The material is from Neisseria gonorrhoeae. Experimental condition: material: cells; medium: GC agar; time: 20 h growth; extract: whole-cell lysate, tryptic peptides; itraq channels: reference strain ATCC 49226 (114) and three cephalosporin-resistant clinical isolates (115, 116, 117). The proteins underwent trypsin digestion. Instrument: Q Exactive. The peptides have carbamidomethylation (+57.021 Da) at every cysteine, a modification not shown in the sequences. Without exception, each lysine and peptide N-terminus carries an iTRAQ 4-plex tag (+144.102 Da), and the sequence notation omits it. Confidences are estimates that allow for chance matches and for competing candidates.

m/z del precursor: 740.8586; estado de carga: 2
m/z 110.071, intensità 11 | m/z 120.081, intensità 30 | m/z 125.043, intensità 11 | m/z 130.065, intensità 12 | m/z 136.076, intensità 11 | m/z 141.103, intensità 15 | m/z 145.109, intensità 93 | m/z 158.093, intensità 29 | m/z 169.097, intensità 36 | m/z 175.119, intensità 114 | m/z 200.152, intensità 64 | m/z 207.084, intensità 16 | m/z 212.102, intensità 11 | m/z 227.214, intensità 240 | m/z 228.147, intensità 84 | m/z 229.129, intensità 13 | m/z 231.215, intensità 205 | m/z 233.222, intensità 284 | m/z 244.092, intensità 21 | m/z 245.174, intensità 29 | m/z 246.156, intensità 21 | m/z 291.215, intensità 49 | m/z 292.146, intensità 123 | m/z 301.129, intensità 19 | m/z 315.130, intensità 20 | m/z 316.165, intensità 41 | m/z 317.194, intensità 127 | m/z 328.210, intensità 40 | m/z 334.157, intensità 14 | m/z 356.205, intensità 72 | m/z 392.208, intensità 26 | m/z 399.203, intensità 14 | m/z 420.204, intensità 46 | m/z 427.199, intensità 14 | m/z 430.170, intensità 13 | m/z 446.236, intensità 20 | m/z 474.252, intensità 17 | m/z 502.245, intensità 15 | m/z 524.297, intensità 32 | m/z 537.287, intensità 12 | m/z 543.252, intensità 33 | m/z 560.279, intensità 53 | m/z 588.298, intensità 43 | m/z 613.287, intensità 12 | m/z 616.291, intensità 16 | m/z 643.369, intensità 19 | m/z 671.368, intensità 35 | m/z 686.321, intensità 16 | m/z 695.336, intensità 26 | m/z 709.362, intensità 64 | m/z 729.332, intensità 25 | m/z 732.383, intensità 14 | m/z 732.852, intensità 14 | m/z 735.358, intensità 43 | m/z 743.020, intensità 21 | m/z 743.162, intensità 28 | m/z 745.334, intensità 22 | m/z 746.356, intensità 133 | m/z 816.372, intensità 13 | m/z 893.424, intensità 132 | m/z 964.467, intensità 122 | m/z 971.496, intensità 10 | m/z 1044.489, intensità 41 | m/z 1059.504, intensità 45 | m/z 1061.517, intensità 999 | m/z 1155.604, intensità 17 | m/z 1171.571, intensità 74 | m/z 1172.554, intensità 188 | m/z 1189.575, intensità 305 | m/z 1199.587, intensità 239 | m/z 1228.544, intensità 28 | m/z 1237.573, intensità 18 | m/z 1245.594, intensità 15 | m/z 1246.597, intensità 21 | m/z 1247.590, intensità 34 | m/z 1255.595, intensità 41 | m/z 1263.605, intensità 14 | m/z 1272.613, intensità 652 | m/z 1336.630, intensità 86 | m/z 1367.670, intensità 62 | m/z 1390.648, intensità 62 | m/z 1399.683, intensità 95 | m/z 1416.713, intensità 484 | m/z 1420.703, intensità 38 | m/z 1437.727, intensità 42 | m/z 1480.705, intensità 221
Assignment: M(+15.99)QPAFWNEAAR, confident, 99%
Molecular formula: C63[13C]3H97N18[15N]O18S; Calculated mass: 1479.7051 Da; Precursor error: -1.6 ppm; Explained intensity: 52%; Bonds covered: 10 of 10; Precursor neutral mass: 1479.703 Da; Stretches of unproven order: none
Peak annotations: [(120.081, "imm(F)"), (141.103, "internal PA-CO"), (145.109, "tag ion"), (158.093, "y(1)-NH3"), (169.097, "internal PA"), (175.119, "y(1)"), (228.147, "y(2)-H2O"), (229.129, "y(2)-NH3"), (244.092, "internal NE"), (246.156, "y(2)"), (292.146, "b(1)"), (301.129, "internal WN"), (315.130, "internal NEA"), (316.165, "internal PAF"), (317.194, "y(3)"), (334.157, "internal FW"), (356.205, "b(2)-CH4SO"), (392.208, "a(2)"), (420.204, "b(2)"), (430.170, "internal WNE"), (446.236, "y(4)"), (502.245, "internal PAFW"), (524.297, "b(4)-CH4SO"), (543.252, "y(5)-NH3"), (560.279, "y(5)"), (588.298, "b(4)"), (616.291, "internal PAFWN"), (671.368, "b(5)-CH4SO"), (729.332, "y(6)-NH3"), (735.358, "b(5)"), (745.334, "internal PAFWNE"), (746.356, "y(6)"), (893.424, "y(7)"), (964.467, "y(8)"), (1044.489, "y(9)-NH3"), (1061.517, "y(9)"), (1171.571, "y(10)-H2O"), (1172.554, "y(10)-NH3"), (1189.575, "y(10)"), (1480.705, "precursor")]